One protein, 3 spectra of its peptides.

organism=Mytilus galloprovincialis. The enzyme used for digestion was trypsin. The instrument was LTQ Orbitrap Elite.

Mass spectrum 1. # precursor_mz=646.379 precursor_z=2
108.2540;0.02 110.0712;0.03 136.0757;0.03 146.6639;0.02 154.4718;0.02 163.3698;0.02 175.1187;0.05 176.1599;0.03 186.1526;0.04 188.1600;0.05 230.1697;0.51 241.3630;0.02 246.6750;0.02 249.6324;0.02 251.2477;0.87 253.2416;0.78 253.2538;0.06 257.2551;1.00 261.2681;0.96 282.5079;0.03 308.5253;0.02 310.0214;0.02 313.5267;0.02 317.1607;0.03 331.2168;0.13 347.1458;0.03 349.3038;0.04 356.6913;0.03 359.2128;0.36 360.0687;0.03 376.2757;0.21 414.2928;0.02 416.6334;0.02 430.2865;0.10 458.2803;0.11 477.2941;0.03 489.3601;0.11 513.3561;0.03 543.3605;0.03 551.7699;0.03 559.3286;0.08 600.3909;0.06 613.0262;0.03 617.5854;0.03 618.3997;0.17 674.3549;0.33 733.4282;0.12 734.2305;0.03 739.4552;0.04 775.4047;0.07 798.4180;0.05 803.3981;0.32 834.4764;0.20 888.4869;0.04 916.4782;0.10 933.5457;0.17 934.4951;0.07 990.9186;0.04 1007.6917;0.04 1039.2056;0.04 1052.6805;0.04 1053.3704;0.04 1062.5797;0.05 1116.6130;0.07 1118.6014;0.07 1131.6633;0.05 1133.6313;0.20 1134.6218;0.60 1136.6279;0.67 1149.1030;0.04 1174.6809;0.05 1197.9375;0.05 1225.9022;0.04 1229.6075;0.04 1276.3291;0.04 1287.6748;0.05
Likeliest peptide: [+229.1629]-EVTDELK[+229.1629] (prob. 99%)
Marked peaks: 230.1697 (intact tag) | 331.2168 (a1) | 359.2128 (b1) | 376.2757 (y1) | 430.2865 (a2) | 458.2803 (b2) | 489.3601 (y2) | 559.3286 (b3) | 600.3909 (y3-18) | 618.3997 (y3) | 674.3549 (b4) | 733.4282 (y4) | 775.4047 (a5) | 803.3981 (b5) | 834.4764 (y5) | 888.4869 (a6) | 916.4782 (b6) | 933.5457 (y6)

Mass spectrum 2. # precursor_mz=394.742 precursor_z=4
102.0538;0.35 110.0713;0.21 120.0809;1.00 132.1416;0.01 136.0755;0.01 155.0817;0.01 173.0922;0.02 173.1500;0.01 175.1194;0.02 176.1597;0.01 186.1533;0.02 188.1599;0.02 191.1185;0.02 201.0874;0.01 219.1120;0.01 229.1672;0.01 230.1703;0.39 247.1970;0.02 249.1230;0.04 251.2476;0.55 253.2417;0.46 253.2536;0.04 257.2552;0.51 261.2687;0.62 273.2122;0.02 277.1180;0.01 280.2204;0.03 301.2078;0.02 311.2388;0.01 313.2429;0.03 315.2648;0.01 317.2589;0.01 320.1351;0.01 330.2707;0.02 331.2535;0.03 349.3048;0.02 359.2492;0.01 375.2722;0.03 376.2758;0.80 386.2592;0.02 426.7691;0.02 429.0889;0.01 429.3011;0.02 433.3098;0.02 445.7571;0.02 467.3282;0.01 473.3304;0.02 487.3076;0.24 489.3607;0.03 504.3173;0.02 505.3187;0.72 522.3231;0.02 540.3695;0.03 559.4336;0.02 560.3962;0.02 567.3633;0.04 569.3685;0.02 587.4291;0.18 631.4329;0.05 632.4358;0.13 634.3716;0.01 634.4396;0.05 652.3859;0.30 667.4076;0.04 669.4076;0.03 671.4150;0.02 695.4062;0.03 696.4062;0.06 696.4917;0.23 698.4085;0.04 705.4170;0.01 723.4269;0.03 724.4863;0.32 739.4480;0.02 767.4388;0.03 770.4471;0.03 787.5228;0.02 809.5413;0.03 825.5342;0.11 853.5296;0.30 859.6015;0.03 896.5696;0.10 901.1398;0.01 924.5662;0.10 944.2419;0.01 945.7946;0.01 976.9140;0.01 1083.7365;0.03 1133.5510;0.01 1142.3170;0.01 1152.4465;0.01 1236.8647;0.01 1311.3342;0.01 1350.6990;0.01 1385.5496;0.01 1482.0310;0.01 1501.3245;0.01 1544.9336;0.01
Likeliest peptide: [+229.1629]-K[+229.1629]HEAFEK[+229.1629] (prob. 99%)
Marked peaks: 102.0538 (Imm-E) | 110.0713 (Imm-H) | 120.0809 (Imm-F) | 173.0922 (int. EA-28) | 191.1185 (int. AF-28) | 201.0874 (int. EA) | 219.1120 (int. AF) | 230.1703 (intact tag) | 249.1230 (int. FE-28) | 277.1180 (int. FE) | 359.2492 (y1-17) | 376.2758 (y1) | 487.3076 (y2-18) | 505.3187 (y2) | 559.4336 (a1) | 587.4291 (b1) | 634.3716 (y3-18) | 652.3859 (y3) | 696.4917 (a2) | 705.4170 (y4-18) | 723.4269 (y4) | 724.4863 (b2) | 825.5342 (a3) | 853.5296 (b3) | 896.5696 (a4) | 924.5662 (b4)

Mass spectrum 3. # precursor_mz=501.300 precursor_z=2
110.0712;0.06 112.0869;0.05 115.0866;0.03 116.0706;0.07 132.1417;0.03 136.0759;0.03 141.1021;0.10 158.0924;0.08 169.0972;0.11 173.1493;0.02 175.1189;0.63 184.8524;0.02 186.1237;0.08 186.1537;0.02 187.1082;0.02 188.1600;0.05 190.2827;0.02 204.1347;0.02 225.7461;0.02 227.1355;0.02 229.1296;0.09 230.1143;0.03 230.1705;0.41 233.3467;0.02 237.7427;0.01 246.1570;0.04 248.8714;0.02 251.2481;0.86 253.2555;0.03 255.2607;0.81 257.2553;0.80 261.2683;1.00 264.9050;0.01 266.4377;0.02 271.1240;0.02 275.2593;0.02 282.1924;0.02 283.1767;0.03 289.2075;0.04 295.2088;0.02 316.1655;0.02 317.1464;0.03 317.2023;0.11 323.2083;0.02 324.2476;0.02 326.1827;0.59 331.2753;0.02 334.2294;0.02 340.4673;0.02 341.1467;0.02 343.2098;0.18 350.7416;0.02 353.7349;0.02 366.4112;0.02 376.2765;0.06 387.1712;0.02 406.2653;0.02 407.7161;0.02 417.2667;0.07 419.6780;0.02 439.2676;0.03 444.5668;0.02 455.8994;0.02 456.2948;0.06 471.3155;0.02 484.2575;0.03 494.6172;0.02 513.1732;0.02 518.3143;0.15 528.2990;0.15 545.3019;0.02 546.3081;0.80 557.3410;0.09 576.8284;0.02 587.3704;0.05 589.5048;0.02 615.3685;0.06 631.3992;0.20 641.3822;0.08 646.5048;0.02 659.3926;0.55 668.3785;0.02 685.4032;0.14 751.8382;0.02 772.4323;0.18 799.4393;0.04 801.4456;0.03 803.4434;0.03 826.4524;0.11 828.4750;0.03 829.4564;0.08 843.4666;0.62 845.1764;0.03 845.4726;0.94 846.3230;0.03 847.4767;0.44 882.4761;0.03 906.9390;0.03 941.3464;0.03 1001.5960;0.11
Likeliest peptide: [+229.1629]-SQTLPAR (prob. 98%)
Marked peaks: 112.0869 (Imm-R-17) | 158.0924 (y1-17) | 175.1189 (y1) | 229.1296 (y2-17) | 230.1705 (intact tag) | 246.1570 (y2) | 289.2075 (a1) | 317.2023 (b1) | 326.1827 (y3-17) | 343.2098 (y3) | 417.2667 (a2) | 439.2676 (y4-17) | 456.2948 (y4) | 518.3143 (a3) | 528.2990 (b3-18) | 546.3081 (b3) | 557.3410 (y5) | 631.3992 (a4) | 641.3822 (b4-18) | 659.3926 (b4) | 668.3785 (y6-17) | 685.4032 (y6) | 1001.5960 (precursor)

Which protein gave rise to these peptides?
Spectrin beta chain (MGAL_10B079156, A0A8B6DFL6).